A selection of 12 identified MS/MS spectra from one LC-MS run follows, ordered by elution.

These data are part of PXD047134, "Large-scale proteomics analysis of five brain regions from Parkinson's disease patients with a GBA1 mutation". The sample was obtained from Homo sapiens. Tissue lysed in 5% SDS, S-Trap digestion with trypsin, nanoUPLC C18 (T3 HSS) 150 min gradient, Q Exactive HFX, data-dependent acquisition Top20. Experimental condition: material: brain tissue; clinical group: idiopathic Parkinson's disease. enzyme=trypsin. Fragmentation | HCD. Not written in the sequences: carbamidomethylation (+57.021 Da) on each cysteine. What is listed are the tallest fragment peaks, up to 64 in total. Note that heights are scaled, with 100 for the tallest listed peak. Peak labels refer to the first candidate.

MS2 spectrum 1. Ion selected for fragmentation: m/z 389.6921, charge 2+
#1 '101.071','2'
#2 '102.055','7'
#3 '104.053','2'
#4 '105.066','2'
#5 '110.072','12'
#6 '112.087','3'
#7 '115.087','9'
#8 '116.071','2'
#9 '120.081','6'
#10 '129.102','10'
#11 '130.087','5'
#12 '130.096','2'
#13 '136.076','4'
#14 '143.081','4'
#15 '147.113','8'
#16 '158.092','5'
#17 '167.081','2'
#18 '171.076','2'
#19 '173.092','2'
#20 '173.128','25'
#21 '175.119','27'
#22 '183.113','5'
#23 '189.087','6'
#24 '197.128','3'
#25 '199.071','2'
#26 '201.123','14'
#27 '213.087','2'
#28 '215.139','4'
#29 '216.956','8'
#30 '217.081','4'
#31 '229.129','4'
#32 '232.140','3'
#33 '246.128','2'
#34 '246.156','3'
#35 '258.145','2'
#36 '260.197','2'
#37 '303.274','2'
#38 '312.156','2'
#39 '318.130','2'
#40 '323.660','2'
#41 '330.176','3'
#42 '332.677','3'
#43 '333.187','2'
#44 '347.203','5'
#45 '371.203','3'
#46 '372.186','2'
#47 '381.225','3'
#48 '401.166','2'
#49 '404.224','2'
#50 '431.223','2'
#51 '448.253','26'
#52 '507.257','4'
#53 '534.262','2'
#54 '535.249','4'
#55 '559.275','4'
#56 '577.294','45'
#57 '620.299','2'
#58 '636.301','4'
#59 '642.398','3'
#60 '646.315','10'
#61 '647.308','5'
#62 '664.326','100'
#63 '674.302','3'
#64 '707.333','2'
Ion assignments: {"147.113": "y1", "260.197": "y2", "507.257": "y4", "636.301": "y5", "707.333": "y6", "143.081": "b2", "129.102": "y1-H2O", "130.087": "y1-NH3", "115.087": "a2", "102.055": "E immonium"}
Candidate: AAESCIK
Confidence: very likely, 90%
Could also be: none
Mods: only the fixed ones | Elemental formula: C31H55N9O12S | Protein match: Cannabinoid receptor 1 (CNR1, P21554)

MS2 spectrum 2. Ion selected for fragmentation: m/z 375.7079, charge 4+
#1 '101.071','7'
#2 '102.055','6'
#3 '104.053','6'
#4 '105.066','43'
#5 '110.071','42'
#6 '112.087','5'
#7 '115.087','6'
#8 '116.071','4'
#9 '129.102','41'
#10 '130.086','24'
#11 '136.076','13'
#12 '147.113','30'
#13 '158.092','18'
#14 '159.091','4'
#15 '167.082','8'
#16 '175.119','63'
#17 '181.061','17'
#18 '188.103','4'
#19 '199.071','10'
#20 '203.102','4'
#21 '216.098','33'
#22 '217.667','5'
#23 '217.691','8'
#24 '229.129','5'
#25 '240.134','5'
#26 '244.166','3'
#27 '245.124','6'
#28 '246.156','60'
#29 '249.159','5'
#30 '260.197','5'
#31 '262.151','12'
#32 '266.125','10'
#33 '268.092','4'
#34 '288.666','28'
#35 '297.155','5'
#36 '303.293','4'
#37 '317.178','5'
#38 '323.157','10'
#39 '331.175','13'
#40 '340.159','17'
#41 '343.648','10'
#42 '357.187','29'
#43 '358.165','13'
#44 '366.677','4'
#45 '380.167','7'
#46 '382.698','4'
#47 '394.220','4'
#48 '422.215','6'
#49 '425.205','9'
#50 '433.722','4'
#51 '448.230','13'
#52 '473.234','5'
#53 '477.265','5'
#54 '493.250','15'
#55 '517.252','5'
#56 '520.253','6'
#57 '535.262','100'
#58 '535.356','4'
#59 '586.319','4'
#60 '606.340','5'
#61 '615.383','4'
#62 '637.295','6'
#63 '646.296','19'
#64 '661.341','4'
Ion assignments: {"147.113": "y1", "260.197": "y2", "203.102": "b2", "340.159": "b3", "129.102": "y1-H2O", "130.086": "y1-NH3", "520.253": "b10-NH3++", "110.071": "H immonium", "112.087": "R-NH3 immonium"}
Candidate: TTHRPHPAASPSLK
Confidence: very likely, 90%
Could also be: none
Mods: none | Elemental formula: C65H106N22O19 | Protein match: Ankyrin-2 (ANK2, Q01484)

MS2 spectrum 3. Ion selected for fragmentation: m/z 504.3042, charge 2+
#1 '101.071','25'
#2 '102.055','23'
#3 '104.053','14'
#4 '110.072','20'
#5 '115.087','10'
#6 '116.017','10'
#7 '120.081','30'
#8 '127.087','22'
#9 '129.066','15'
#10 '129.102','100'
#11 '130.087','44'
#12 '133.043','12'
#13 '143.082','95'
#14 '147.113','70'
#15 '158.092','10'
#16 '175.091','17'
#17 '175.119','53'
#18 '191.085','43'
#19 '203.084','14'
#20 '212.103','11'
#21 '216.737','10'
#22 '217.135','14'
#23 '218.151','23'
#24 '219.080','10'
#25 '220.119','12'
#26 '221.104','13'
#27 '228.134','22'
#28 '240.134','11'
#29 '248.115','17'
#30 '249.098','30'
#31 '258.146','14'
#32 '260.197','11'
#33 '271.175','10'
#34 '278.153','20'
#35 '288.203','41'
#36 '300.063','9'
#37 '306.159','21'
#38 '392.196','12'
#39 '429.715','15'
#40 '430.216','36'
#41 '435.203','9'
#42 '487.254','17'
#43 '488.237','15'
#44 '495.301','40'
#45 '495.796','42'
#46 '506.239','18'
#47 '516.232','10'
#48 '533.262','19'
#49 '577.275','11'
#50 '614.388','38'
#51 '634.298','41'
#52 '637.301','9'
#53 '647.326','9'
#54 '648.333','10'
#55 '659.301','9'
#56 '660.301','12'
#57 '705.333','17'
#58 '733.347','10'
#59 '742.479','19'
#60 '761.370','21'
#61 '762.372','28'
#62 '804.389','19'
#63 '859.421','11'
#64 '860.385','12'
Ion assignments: {"147.113": "y1", "260.197": "y2", "614.388": "y6", "742.479": "y7", "129.102": "y1-H2O", "130.087": "y1-NH3", "248.115": "b2-H2O", "249.098": "b2-NH3", "101.071": "a1", "495.301": "precursor-H2O++", "495.796": "precursor-NH3++", "110.072": "H immonium"}
Candidate: QHKPSLGIK
Confidence: near certain, 98%
Could also be: none
Mods: none | Elemental formula: C45H78N14O12 | Protein match: Ankyrin-2 (ANK2, Q01484)
Probable second peptide in the scan: KEEECQAGAAEMR, charge 3, m/z 503.55; its peaks: y1 175.119, b2 258.146, y2 306.159, y3 435.203, y4 506.239, b4 516.232, y5 577.275, y6 634.298, y7 705.333

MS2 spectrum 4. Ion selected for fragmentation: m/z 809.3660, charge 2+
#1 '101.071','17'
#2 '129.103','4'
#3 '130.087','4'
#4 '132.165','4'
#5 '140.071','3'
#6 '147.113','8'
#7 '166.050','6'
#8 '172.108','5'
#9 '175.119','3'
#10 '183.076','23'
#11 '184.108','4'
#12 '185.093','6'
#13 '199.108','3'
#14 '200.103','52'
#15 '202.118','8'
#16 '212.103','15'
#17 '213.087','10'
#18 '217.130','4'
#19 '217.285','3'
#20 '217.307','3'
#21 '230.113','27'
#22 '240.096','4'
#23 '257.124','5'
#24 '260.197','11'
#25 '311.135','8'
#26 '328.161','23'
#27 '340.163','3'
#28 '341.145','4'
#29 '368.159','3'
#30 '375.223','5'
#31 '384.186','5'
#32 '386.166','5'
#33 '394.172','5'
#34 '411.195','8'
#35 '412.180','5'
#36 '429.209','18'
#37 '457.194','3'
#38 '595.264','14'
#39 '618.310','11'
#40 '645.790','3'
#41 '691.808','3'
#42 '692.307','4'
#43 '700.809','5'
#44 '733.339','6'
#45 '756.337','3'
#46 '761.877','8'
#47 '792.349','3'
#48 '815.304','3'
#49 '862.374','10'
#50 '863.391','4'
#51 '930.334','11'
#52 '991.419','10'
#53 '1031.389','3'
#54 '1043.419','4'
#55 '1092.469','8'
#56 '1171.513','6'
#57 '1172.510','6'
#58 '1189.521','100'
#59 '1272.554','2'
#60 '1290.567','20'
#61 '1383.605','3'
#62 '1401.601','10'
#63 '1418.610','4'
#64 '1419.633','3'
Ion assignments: {"147.113": "y1", "260.197": "y2", "375.223": "y3", "618.310": "y5", "733.339": "y6", "862.374": "y7", "991.419": "y8", "1092.469": "y9", "1189.521": "y10", "595.264": "y10++", "1290.567": "y11", "645.790": "y11++", "200.103": "b2", "328.161": "b3", "429.209": "b4", "129.103": "y1-H2O", "130.087": "y1-NH3", "1171.513": "y10-H2O", "1272.554": "y11-H2O", "1401.601": "y12-NH3", "700.809": "y12-H2O++", "183.076": "b2-NH3", "311.135": "b3-NH3", "411.195": "b4-H2O", "412.180": "b4-NH3", "172.108": "a2", "199.108": "internal TP", "202.118": "internal QT-CO", "212.103": "internal QT-H2O", "230.113": "internal QT", "257.124": "internal QQ", "457.194": "internal PTEE", "101.071": "Q immonium", "1172.510": "y10-H2O isotope"}
Candidate: AQQTPTEEDNEDLK
Confidence: near certain, 99%
Could also be: none
Mods: none | Elemental formula: C65H104N18O30 | Protein match: Microtubule cross-linking factor 3 (MTCL3, Q5TF21)

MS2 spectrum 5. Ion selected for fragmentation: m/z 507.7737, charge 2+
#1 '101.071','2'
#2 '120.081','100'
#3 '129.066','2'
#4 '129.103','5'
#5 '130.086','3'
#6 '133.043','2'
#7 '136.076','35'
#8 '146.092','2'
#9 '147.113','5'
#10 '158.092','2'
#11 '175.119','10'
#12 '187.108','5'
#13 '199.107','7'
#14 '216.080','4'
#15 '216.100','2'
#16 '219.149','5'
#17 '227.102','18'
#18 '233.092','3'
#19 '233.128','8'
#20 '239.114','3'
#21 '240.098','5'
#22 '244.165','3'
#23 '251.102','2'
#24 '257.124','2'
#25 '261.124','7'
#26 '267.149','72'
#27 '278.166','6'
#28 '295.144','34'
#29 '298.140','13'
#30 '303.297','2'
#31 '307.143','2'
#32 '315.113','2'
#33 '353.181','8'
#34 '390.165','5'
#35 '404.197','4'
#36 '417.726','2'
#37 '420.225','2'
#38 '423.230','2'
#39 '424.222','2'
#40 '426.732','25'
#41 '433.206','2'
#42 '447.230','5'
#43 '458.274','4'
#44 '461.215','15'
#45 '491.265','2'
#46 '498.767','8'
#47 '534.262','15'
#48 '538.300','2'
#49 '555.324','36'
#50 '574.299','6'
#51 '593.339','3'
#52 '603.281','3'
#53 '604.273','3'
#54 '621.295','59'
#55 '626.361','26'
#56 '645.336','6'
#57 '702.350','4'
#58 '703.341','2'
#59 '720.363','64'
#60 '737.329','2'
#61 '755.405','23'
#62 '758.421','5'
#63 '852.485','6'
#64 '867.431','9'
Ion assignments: {"147.113": "y1", "307.143": "y2", "404.197": "y3", "461.215": "y4", "574.299": "y5", "645.336": "y6", "758.421": "y7", "257.124": "b2", "129.103": "y1-H2O", "130.086": "y1-NH3", "239.114": "b2-H2O", "240.098": "b2-NH3", "353.181": "b3-NH3", "423.230": "b4-H2O", "424.222": "b4-NH3", "593.339": "b6-H2O", "101.071": "a1", "498.767": "precursor-H2O++", "133.043": "C(cam) immonium"}
Candidate: QQLAIGPCK
Confidence: very likely, 90%
Could also be: none
Mods: only the fixed ones | Elemental formula: C43H75N13O13S | Protein match: Arf-GAP with GTPase, ANK repeat and PH domain-containing protein 3 (AGAP3, Q96P47)
Probable second peptide in the scan: FFVSSSQGR, charge 2, m/z 507.75; its peaks: y1 175.119, b2 295.144, y4 447.230, y5 534.262, y6 621.295, y7 720.363, y8 867.431

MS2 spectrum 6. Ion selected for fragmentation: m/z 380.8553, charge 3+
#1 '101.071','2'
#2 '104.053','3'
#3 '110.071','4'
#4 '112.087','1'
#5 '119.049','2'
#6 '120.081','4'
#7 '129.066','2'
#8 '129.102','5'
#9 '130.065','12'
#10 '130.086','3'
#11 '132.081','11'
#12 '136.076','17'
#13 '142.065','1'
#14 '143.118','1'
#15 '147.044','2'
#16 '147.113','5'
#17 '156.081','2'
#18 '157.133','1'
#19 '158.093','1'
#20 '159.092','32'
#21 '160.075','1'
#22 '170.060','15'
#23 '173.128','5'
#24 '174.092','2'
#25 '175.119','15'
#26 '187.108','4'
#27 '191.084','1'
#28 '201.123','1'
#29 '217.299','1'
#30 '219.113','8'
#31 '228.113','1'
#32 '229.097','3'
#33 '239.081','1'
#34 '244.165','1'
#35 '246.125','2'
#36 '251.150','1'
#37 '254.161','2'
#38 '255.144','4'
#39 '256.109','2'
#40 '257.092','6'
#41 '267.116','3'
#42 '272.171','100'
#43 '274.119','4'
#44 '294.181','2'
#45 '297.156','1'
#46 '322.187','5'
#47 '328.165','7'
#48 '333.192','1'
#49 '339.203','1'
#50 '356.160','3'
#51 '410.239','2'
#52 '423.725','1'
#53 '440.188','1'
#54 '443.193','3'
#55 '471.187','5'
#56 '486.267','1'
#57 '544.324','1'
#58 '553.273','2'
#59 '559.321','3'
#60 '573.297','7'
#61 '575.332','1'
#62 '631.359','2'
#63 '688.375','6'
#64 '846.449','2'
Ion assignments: {"147.113": "y1", "294.181": "y2", "544.324": "y4", "846.449": "y7", "423.725": "y7++", "129.102": "y1-H2O", "130.086": "y1-NH3", "267.116": "a2", "101.071": "Q immonium", "104.053": "M immonium", "110.071": "H immonium", "120.081": "F immonium", "136.076": "Y immonium"}
Candidate: YMSSQHLFK
Confidence: very likely, 90%
Could also be: none
Mods: none | Elemental formula: C52H77N13O14S | Protein match: Brefeldin A-inhibited guanine nucleotide-exchange protein 2 (ARFGEF2, Q9Y6D5)

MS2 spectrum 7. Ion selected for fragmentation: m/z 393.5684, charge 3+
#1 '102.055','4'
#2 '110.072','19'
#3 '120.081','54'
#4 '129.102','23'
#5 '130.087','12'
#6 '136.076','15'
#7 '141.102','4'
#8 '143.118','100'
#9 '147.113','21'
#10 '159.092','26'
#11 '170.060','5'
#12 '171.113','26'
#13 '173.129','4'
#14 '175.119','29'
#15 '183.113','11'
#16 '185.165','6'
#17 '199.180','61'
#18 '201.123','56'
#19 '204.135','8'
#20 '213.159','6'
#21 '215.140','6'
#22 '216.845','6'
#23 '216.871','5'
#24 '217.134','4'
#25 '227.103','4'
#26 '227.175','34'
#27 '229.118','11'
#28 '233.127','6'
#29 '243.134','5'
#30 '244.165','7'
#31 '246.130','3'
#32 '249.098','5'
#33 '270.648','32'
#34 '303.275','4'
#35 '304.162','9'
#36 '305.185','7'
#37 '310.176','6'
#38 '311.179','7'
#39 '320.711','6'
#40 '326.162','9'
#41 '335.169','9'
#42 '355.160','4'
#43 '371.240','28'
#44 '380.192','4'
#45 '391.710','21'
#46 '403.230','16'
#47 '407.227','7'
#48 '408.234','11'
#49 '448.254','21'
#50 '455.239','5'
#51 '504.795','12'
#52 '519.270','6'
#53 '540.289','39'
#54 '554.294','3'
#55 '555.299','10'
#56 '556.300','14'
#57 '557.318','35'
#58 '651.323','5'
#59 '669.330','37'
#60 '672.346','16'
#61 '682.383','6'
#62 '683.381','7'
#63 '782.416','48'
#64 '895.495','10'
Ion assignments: {"175.119": "y1", "304.162": "y2", "403.230": "y3", "540.289": "y4", "270.648": "y4++", "669.330": "y5", "335.169": "y5++", "782.416": "y6", "391.710": "y6++", "895.495": "y7", "448.254": "y7++", "504.795": "y8++", "171.113": "b2", "651.323": "y5-H2O", "326.162": "y5-H2O++", "143.118": "a2", "185.165": "internal VL-CO", "199.180": "internal LL-CO", "201.123": "internal VE-CO", "213.159": "internal VL", "215.140": "internal LE-CO", "227.175": "internal LL", "229.118": "internal VE", "243.134": "internal LE", "380.192": "internal LEH", "102.055": "E immonium", "110.072": "H immonium"}
Candidate: AVLLLEHVER
Confidence: near certain, 99%
Could also be: none
Mods: none | Elemental formula: C53H91N15O15 | Protein match: Long-chain-fatty-acid--CoA ligase 6 (ACSL6, Q9UKU0)

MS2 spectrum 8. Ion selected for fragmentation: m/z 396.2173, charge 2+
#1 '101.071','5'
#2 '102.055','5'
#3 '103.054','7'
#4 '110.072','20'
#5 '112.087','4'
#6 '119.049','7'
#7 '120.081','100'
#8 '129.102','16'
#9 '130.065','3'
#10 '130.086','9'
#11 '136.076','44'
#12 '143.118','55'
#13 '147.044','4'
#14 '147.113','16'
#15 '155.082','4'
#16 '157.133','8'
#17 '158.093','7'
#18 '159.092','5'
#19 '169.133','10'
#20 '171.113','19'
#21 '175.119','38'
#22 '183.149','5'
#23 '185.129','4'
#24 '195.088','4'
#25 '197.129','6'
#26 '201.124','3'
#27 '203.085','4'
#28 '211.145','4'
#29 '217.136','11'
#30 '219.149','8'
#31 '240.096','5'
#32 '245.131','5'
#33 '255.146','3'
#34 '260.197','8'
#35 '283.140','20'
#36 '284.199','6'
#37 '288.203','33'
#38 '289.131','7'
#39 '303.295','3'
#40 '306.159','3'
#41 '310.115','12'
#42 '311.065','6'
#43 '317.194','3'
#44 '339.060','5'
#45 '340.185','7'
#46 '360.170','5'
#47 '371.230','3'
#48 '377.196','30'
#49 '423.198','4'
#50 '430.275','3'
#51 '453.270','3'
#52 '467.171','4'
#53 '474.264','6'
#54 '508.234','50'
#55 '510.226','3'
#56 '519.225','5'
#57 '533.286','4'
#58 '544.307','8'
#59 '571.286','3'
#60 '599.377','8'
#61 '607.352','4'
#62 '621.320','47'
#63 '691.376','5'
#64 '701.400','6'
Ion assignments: {"175.119": "y1", "306.159": "y2", "377.196": "y3", "508.234": "y4", "621.320": "y5", "171.113": "b2", "284.199": "b3", "158.093": "y1-NH3", "289.131": "y2-NH3", "360.170": "y3-NH3", "143.118": "a2", "112.087": "R-NH3 immonium"}
Candidate: GLLMAMR
Confidence: near certain, 99%
Could also be: none
Mods: none | Elemental formula: C33H62N10O8S2 | Protein match: Metabotropic glutamate receptor 5 (GRM5, P41594)

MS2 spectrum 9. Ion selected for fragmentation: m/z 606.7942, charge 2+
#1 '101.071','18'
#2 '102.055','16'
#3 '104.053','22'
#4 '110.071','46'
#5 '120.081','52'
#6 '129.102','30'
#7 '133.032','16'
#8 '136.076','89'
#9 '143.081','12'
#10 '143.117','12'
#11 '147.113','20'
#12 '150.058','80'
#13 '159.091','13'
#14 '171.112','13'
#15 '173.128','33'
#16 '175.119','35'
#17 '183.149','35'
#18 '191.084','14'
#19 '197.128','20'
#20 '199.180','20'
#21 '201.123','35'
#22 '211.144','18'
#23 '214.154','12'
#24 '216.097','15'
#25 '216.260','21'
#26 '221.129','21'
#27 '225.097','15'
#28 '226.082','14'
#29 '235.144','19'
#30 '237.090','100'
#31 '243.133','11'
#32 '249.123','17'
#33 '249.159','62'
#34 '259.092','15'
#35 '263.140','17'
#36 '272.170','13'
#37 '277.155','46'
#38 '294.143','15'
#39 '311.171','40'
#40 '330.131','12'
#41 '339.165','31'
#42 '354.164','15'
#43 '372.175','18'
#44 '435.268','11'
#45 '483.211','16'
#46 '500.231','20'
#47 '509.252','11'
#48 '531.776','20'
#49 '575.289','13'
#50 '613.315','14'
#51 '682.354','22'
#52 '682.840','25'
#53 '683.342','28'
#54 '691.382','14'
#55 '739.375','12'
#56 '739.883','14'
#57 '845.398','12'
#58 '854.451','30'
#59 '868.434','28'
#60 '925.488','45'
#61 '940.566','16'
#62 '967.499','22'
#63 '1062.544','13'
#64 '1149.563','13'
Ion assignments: {"150.058": "y1", "237.090": "y2", "500.231": "b4", "613.315": "b5", "354.164": "b3-NH3", "483.211": "b4-NH3", "845.398": "b7-H2O", "101.071": "a1", "214.154": "a2", "372.175": "internal IEE", "102.055": "E immonium", "104.053": "M immonium", "136.076": "Y immonium"}
Candidate: QIEELYSISM
Confidence: very likely, 90%
Could also be: none
Mods: none | Elemental formula: C53H85N11O19S | Protein match: Long-chain-fatty-acid--CoA ligase 6 (ACSL6, Q9UKU0)

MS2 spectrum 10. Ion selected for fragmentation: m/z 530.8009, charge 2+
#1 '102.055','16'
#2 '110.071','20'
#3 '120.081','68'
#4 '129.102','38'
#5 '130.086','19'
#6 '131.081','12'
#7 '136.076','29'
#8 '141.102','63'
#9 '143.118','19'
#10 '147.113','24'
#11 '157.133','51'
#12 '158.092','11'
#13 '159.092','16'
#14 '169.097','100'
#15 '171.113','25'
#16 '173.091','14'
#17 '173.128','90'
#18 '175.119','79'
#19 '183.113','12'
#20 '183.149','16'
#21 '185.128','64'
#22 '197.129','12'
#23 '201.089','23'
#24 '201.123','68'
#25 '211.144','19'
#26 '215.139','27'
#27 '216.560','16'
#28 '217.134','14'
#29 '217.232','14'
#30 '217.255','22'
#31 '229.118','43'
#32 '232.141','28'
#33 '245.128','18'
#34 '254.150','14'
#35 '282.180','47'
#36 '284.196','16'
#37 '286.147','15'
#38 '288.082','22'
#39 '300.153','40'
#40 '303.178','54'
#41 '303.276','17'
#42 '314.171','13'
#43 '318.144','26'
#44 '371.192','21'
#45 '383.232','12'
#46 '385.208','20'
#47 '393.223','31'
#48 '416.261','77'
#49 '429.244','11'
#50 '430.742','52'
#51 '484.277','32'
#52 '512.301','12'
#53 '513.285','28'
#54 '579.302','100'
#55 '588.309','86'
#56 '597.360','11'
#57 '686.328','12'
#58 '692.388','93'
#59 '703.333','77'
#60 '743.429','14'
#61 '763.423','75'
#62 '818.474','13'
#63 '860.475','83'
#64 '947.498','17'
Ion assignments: {"175.119": "y1", "393.223": "y3", "579.302": "y4", "692.388": "y5", "763.423": "y6", "860.475": "y7", "430.742": "y7++", "947.498": "y8", "201.123": "b2", "158.092": "y1-NH3", "183.113": "b2-H2O", "173.128": "a2", "282.180": "internal PAL", "120.081": "F immonium", "159.092": "W immonium"}
Candidate: LSPALWFAR
Confidence: near certain, 99%
Could also be: none
Mods: none | Elemental formula: C52H77N13O11 | Protein match: Sphingosine 1-phosphate receptor 5 (S1PR5, Q9H228)
Probable second peptide in the scan: LAVEALSSLDGDLAGR, charge 3, m/z 529.62; its peaks: b2 185.128, y2 232.141, b3 284.196, y3 303.178, y4 416.261, b5 484.277, y6 588.309, b6 597.360, y7 703.333

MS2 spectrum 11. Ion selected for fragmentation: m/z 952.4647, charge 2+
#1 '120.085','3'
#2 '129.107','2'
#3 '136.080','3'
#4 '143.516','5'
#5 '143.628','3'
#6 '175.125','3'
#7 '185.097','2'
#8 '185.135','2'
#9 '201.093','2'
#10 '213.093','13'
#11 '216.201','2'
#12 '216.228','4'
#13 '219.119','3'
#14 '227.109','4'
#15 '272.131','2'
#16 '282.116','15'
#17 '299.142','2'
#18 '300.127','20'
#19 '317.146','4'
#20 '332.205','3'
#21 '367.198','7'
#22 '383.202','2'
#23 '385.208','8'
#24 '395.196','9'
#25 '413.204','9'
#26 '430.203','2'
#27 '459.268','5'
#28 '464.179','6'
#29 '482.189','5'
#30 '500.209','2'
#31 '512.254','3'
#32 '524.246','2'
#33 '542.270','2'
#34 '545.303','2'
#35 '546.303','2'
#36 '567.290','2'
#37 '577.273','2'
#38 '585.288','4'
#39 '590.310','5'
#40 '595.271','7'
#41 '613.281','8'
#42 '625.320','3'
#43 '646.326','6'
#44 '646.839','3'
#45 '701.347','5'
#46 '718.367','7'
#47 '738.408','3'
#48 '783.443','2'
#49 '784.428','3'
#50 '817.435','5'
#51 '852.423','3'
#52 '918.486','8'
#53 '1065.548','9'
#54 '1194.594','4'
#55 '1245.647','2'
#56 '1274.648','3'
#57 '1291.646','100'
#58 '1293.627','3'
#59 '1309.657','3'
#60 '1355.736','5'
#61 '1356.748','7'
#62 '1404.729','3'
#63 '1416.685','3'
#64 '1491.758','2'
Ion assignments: {"459.268": "y4", "590.310": "y5", "718.367": "y6", "817.435": "y7", "918.486": "y8", "1065.548": "y9", "1194.594": "y10", "1291.646": "y11", "646.326": "y11++", "1404.729": "y12", "1491.758": "y13", "852.423": "y15++", "613.281": "b6", "701.347": "y6-NH3", "482.189": "b5-H2O", "595.271": "b6-H2O", "585.288": "a6", "413.204": "internal PDSL"}
Candidate: EAPDSLPEFTVQMGNLR
Confidence: near certain, 99%
Could also be: none
Mods: none | Elemental formula: C82H130N22O28S | Protein match: Plexin-B1 (PLXNB1, O43157)

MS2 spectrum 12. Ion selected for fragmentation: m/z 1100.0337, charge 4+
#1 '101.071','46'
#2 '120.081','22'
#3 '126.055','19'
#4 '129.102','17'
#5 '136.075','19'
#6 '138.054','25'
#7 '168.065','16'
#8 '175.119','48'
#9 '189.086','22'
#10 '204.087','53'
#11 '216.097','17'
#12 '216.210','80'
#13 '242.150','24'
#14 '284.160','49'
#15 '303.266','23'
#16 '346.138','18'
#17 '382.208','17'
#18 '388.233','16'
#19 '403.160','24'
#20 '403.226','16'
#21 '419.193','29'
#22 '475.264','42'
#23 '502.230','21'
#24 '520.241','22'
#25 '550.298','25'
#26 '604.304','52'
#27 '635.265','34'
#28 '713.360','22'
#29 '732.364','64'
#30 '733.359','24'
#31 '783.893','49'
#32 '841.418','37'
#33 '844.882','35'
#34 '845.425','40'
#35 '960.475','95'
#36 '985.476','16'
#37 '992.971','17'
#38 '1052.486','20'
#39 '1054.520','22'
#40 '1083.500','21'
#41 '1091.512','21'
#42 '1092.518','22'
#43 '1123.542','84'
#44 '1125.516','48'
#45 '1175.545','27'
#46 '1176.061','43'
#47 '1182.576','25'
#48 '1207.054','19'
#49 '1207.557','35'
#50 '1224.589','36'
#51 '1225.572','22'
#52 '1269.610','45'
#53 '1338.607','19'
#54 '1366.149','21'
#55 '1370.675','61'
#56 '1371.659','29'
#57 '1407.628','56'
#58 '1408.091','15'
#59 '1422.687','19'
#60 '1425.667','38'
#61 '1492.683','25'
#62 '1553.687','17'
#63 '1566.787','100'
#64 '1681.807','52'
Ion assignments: {"175.119": "y1", "388.233": "y3", "475.264": "y4", "604.304": "y5", "732.364": "y6", "960.475": "y8", "1123.542": "y9", "1224.589": "y10", "1338.607": "y11", "1425.667": "y12", "189.086": "b2", "1175.545": "b21++", "1366.149": "b25++", "1422.687": "b26++", "1207.557": "y10-NH3", "1407.628": "y12-H2O", "284.160": "b3-H2O", "1052.486": "b19-NH3++", "382.208": "internal QPGV", "520.241": "internal YDLQ", "101.071": "Q immonium", "120.081": "F immonium", "136.075": "Y immonium"}
Candidate: STLMDTLFNTKFEGEPATHTQPGVQLQSNTYDLQESNVR
Confidence: very likely, 90%
Could also be: none
Mods: none | Elemental formula: C189H294N52O67S | Protein match: Septin-6 (SEPTIN6, Q14141)